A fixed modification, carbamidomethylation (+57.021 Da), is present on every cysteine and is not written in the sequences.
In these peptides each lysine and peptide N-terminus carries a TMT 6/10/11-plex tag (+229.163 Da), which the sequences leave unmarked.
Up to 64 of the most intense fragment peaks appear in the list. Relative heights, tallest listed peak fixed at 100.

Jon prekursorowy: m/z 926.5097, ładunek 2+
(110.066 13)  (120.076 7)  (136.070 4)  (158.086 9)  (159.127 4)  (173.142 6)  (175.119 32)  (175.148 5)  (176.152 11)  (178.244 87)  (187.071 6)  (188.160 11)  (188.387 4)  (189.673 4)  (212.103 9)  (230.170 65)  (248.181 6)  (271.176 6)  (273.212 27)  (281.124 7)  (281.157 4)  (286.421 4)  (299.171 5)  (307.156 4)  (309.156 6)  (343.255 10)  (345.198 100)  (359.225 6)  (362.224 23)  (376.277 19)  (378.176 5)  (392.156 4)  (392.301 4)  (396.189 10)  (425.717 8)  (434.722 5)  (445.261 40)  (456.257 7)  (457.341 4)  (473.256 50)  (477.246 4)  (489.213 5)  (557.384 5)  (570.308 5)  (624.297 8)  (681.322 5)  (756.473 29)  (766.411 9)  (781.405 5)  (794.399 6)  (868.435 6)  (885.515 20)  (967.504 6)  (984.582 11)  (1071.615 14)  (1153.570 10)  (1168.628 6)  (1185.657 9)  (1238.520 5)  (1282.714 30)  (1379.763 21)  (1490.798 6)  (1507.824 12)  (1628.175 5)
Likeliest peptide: DQPPNSVEGLLNALR (99%)
Modifications: only the fixed ones; Monoisotopic mass: 1851.0053 Da; Precursor error: -0.3 ppm; Explained intensity: 58%; Bond coverage: 10 of 14; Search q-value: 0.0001; Protein: CYFIP-related Rac1 interactor B (CYRIB, Q9NUQ9); Measured neutral mass: 1851.005 Da
Marked peaks: 345.20 b1, 230.17 whole tag, 473.26 b2, 445.26 a2, 175.12 y1, 1282.71 y12, 756.47 y7, 885.52 y8, 1071.62 y10, 1507.82 y14, 984.58 y9, 1153.57 b9, 396.19 int PPNS, 1185.66 y11, 212.10 int PN, 624.30 int PPNSVE, 456.26 y4-NH3, 187.07 int EG, 868.44 b6, 1168.63 y11-NH3, 1490.80 y14-NH3, 271.18 y2-NH3, 309.16 int PPN, 967.50 b7, 781.41 b5, 570.31 b3, 299.17 int LNA

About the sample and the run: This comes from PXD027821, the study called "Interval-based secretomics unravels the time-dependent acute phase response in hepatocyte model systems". organism=Homo sapiens. Secretomes dried, processed by SP3, digested with trypsin/LysC, TMT-labelled, pooled, high-pH reversed-phase fractionated into 8 fractions; nanoLC C18 50 cm, DDA on Q Exactive Plus or Orbitrap Fusion Lumos. The digest was prepared with trypsin.